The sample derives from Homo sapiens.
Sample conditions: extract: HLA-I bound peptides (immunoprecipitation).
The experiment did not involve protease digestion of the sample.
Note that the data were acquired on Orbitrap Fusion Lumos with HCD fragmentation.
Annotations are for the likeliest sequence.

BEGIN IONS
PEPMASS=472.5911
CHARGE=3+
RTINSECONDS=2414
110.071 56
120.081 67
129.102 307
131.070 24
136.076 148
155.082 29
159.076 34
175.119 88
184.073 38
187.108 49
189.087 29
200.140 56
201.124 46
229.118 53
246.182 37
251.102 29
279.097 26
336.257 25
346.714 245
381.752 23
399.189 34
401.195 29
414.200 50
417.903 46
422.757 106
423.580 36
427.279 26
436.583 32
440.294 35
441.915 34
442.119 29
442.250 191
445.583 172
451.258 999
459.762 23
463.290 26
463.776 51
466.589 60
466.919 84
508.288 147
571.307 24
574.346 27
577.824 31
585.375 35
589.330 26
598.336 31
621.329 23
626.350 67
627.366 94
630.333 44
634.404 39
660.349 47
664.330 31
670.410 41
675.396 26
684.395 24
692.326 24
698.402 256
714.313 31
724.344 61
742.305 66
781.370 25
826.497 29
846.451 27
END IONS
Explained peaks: y1+ +R 175.119; y5++ 346.714; y7++ +PE 459.762; y8++ +P 508.288; y10+++ +PR 423.580; b3+ +M[Oxidation]PR 401.195; b6+ +PPE 724.344; b10++ 621.329; y3-NH3+ 427.279; y4-NH3+ 574.346; y5-NH3+ 675.396; y9-NH3++ 577.824; y10-NH3++ 626.350; b6-CH4SO+ 660.349; prec-CH4SO+++ 451.258; prec-H2O+++ 466.589; prec-NH3+++ 466.919; immonium F 120.081
Match: M[Oxidation]PRPPETFLRR (0.90)
Modifications: oxidation on M1
Error: +0.8 ppm
Share of listed intensity explained: 44%
Bonds covered: 5 of 10
Protein: Acyl-CoA-binding domain-containing protein 4 (ACBD4, Q8NC06)
Taxon: Homo sapiens
Neutral mass: 1414.751 Da